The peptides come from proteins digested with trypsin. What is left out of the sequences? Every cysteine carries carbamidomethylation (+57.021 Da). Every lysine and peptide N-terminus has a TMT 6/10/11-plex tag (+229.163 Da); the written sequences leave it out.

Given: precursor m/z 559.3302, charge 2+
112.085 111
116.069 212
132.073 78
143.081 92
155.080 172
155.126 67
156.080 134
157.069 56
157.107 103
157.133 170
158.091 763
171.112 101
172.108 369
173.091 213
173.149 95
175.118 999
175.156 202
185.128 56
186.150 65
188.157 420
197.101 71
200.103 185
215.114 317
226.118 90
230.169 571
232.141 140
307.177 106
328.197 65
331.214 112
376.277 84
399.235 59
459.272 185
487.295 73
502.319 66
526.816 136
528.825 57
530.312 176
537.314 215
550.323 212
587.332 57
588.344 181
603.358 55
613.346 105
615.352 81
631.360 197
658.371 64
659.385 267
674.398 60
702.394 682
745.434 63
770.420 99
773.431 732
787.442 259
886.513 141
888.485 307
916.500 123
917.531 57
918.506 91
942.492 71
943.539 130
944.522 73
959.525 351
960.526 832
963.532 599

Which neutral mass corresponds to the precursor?
From (m/z − 1.00728) × 2 we get 1116.646 Da.

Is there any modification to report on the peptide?
Nope.

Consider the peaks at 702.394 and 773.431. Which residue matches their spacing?
Measured gap 71.037 versus residue mass 71.037: a match to alanine (A).

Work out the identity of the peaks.
175.118 -> y1, 232.141 -> y2, 487.295 -> y5, 588.344 -> y6, 659.385 -> y7, 787.442 -> y8, 331.214 -> b1, 459.272 -> b2, 530.312 -> b3, 631.360 -> b4, 702.394 -> b5, 773.431 -> b6, 886.513 -> b7, 943.539 -> b8, 157.107 -> y1-H2O, 158.091 -> y1-NH3, 215.114 -> y2-NH3, 328.197 -> y3-NH3, 399.235 -> y4-NH3, 770.420 -> y8-NH3, 613.346 -> b4-H2O, 502.319 -> a3, 674.398 -> a5, 745.434 -> a6, 550.323 -> precursor-H2O++, 143.081 -> internal AA, 155.080 -> internal AT-H2O, 157.133 -> internal AL-CO, 171.112 -> internal LG, 172.108 -> internal QA-CO, 173.091 -> internal AT, 185.128 -> internal AL, 200.103 -> internal QA, 112.085 -> imm. R-NH3, 230.169 -> tag ion

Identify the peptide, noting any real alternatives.
TQATAALGR
Estimated confidence: firm

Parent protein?
Uncharacterized protein (HaLaN_29313, A0A6A0ACZ1, Haematococcus lacustris), residues 21 to 29.

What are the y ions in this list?
y1, y2, y5, y6, y7 and y8.

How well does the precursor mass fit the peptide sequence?
Error +0.4 ppm vs. calculated m/z 559.3300.

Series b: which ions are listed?
b1, b2, b3, b4, b5, b6, b7 and b8.